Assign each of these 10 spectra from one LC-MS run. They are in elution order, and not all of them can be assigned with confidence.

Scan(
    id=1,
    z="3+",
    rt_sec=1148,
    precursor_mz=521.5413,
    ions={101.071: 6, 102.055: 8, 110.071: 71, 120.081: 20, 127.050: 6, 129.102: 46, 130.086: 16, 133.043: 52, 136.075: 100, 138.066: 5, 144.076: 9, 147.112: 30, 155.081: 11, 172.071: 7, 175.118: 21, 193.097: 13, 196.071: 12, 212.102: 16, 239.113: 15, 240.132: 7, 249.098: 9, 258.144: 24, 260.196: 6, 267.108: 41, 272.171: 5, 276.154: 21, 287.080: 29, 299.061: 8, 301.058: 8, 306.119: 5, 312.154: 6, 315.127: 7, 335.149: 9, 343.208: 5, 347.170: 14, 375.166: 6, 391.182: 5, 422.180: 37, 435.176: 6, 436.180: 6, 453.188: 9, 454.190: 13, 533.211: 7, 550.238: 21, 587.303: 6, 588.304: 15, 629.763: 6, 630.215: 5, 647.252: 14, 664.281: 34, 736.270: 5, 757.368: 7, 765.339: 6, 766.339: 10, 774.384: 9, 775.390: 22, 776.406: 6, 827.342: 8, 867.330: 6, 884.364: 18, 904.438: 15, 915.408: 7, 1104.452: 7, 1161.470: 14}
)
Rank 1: unidentified

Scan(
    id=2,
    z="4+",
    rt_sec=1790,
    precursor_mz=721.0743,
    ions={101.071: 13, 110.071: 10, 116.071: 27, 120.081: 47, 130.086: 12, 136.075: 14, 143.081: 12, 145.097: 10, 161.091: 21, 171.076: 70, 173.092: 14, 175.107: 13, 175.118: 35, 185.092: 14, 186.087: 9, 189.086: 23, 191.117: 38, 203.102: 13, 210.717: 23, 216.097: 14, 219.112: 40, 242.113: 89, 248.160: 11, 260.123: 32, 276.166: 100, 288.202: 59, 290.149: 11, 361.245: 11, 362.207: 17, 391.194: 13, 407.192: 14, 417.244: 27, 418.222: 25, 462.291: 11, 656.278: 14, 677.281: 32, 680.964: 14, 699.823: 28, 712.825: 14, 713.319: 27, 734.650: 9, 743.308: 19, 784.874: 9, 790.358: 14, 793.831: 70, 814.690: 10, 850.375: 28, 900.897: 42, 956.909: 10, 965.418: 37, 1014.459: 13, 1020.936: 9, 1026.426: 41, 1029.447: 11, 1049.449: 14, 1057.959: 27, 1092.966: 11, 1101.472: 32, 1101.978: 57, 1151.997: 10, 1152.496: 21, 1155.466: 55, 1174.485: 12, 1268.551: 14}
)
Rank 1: none found

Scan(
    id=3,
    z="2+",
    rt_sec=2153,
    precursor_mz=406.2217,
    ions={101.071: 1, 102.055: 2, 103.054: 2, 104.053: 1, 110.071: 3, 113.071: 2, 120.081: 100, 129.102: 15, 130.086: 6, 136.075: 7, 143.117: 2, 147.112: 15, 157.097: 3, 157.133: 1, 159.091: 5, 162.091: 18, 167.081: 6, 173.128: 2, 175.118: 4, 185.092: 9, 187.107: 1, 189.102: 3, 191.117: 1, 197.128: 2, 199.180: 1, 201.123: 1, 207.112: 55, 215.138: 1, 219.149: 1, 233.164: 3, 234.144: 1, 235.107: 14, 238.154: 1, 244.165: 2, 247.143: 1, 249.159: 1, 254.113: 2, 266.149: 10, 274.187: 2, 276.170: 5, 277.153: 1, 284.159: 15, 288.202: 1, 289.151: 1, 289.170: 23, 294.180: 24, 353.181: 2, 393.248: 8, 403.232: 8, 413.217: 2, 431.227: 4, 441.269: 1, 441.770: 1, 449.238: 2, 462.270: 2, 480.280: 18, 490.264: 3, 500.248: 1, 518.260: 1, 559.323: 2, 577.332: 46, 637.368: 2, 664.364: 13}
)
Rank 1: FSPSVFK (0.98)
Molecular formula: C40H58N8O10
Precursor mass error: +1.5 ppm
Share of listed intensity explained: 81%
Protein: Catalase (LOC116300772, A0A6P8IFP3)
Interpreted peaks:
  120.081 imm F
  129.102 y1-H2O
  130.086 y1-NH3
  147.112 y1
  157.097 internal SP-CO
  167.081 internal SP-H2O
  185.092 internal SP
  187.107 internal SV
  207.112 a2
  219.149 internal VF-CO
  235.107 b2
  247.143 internal VF
  266.149 internal PSV-H2O
  276.170 y2-H2O
  277.153 y2-NH3
  284.159 internal PSV
  289.170 y5(2+)
  294.180 y2
  393.248 y3
  431.227 internal PSVF
  462.270 y4-H2O
  480.280 y4
  490.264 a5
  500.248 b5-H2O
  518.260 b5
  559.323 y5-H2O
  577.332 y5
  664.364 y6

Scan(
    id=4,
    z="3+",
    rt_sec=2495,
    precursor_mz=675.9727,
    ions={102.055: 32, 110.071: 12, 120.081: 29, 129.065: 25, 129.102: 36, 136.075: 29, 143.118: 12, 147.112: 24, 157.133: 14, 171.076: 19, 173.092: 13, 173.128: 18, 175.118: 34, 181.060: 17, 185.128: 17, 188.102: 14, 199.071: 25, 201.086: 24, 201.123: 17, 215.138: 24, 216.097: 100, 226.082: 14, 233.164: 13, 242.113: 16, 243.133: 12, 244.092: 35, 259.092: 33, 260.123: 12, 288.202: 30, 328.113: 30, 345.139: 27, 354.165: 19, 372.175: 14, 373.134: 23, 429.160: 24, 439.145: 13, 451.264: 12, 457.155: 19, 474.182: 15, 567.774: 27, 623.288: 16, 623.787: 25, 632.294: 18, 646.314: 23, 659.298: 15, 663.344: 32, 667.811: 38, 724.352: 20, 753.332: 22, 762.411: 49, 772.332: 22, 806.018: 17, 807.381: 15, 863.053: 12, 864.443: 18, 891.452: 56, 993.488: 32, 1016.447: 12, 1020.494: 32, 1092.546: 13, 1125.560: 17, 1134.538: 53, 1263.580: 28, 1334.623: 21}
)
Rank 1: unknown

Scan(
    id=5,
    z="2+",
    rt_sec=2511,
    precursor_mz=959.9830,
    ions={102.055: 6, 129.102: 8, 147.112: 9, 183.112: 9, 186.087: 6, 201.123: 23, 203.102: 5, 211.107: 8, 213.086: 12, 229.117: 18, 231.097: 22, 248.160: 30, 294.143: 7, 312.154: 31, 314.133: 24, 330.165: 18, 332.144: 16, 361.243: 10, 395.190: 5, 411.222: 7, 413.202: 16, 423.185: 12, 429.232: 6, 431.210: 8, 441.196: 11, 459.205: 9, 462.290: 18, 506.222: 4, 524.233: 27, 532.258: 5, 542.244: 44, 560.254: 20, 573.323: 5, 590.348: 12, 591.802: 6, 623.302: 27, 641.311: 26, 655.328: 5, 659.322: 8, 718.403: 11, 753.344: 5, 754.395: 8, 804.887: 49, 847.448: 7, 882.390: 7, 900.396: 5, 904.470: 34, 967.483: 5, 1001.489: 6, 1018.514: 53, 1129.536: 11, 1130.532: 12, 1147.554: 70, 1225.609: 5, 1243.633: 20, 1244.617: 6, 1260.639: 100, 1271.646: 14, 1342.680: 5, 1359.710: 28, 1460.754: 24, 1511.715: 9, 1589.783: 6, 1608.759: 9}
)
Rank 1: no reliable match

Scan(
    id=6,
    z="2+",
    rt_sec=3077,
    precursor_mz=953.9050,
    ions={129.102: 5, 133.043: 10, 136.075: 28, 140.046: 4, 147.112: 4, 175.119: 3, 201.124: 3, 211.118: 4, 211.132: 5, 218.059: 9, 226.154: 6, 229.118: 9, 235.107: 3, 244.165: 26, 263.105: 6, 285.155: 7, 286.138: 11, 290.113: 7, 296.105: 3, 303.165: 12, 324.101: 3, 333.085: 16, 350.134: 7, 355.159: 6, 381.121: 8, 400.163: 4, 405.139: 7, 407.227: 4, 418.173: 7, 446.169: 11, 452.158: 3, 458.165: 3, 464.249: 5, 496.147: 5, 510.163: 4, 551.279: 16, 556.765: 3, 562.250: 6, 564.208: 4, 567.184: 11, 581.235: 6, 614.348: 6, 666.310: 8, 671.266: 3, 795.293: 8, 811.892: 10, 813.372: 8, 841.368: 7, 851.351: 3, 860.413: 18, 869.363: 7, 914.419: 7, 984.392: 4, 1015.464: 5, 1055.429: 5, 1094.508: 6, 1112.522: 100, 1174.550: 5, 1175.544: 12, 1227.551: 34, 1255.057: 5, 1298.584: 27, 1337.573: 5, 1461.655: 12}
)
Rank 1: unknown

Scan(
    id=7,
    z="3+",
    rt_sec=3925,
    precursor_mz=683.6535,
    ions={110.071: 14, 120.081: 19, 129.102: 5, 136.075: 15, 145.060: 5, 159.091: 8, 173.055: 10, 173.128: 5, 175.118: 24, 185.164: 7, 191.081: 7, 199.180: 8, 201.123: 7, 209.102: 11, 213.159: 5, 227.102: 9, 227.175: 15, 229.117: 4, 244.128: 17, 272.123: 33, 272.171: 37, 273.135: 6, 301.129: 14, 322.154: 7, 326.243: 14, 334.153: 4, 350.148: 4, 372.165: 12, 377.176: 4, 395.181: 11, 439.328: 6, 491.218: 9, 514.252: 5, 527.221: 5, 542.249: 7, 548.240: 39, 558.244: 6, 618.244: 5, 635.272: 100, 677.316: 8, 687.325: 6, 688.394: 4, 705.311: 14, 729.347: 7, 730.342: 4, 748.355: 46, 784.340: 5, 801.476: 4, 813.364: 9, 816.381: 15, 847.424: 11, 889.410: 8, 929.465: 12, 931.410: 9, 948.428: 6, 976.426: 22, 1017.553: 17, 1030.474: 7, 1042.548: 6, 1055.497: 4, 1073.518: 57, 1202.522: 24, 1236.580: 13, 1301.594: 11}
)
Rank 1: unidentified

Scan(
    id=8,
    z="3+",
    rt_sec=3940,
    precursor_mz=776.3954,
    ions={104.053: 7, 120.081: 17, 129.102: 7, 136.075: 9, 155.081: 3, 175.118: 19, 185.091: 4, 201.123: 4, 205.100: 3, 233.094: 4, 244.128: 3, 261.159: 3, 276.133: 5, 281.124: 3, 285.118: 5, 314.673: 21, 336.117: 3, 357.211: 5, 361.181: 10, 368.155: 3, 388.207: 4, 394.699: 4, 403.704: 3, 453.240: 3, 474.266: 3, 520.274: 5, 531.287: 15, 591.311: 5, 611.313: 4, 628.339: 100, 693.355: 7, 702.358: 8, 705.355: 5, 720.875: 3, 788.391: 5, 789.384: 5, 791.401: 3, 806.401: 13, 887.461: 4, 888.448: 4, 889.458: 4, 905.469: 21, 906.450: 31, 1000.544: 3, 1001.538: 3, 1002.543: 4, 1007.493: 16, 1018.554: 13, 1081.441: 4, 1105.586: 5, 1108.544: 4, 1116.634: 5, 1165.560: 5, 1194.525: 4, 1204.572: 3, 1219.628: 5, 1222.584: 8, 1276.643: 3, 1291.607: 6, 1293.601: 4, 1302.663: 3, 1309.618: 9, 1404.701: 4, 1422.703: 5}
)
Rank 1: unknown

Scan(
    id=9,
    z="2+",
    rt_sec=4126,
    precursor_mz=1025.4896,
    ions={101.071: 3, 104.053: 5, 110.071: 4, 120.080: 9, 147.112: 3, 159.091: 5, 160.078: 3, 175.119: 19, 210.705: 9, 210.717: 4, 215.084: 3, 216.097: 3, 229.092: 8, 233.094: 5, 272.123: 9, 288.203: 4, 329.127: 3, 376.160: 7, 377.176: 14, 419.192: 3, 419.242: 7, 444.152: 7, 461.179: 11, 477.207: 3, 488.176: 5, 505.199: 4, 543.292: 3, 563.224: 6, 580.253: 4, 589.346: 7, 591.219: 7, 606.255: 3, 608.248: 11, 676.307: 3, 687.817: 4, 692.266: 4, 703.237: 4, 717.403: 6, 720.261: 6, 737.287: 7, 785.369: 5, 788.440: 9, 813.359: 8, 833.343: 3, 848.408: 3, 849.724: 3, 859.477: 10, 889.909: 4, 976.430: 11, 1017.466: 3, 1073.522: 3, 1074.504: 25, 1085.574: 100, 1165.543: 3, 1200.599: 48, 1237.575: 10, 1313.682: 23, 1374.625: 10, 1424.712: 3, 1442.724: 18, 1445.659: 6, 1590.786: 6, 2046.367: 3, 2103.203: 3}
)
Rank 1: unknown

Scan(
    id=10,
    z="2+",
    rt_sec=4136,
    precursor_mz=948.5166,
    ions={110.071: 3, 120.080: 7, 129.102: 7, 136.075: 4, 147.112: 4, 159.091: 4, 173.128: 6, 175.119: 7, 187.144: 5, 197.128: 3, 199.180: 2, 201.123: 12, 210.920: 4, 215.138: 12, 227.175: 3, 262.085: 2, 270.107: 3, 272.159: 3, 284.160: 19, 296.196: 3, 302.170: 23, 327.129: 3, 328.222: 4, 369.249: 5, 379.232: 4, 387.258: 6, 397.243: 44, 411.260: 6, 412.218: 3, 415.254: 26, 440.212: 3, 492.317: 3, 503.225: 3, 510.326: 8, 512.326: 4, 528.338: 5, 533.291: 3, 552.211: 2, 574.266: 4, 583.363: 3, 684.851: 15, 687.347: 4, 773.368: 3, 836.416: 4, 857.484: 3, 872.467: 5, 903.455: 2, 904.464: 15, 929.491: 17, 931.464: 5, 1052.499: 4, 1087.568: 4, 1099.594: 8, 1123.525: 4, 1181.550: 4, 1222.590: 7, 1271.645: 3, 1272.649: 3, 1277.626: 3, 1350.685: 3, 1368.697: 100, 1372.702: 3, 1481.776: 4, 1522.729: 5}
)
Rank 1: unidentified

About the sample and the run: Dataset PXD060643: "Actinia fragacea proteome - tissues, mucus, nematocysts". The origin of the sample is Actinia fragacea. The proteins had been digested by trypsin. The instrument used was Q Exactive HF.